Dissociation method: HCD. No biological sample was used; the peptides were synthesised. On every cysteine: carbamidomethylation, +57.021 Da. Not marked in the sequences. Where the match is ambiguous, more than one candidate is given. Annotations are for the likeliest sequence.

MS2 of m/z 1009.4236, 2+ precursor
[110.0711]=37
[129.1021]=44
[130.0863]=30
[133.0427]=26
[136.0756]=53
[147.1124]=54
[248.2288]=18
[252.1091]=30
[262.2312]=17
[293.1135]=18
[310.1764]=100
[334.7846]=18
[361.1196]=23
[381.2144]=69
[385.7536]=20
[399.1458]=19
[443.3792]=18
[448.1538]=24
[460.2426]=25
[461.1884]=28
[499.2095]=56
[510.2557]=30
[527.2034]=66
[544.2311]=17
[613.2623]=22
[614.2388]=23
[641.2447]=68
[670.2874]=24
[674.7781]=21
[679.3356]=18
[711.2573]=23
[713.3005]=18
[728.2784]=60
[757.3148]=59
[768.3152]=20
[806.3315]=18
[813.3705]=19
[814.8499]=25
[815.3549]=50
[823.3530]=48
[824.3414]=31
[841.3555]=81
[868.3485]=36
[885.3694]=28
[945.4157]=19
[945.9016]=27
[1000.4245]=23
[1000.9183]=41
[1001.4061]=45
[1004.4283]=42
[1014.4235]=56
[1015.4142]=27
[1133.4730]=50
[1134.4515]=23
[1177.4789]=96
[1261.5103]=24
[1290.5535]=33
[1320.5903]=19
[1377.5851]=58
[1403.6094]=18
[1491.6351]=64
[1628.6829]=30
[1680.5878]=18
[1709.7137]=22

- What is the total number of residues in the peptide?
  17 residues in total.

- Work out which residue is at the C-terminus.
  Residue: lysine (K).

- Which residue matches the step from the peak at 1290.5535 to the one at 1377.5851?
  The gap amounts to 87.0316; the matching residue is serine (S) at residue mass 87.0320.

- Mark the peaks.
  - imm. H, 110.0711
- y1-18, 129.1021
- y1-17, 130.0863
- imm. C(cam), 133.0427
- imm. Y, 136.0756
- y1, 147.1124
- int HN, 252.1091
- int YE, 293.1135
- y2, 310.1764
- int CEA, 361.1196
- y3, 381.2144
- int TCH, 399.1458
- y8-17(2+), 499.2095
- y4, 510.2557
- b5, 527.2034
- b6, 641.2447
- y5, 670.2874
- b12(2+), 674.7781
- b7-17, 711.2573
- b7, 728.2784
- y6, 757.3148
- y13-17(2+), 806.3315
- y13(2+), 814.8499
- b8-18, 823.3530
- b8-17, 824.3414
- b8, 841.3555
- y7-17, 868.3485
- y7, 885.3694
- p-18(2+), 1000.4245
- p-17(2+), 1000.9183
- b9, 1004.4283
- y8, 1014.4235
- b10, 1133.4730
- y9, 1177.4789
- b11, 1261.5103
- y10, 1290.5535
- y11, 1377.5851
- y12, 1491.6351
- y13, 1628.6829

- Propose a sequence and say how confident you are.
  1) GATCHNSIYEQSCEAYK (99%)

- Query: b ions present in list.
  b5, b6, b7, b8, b9, b10, b11 and b12.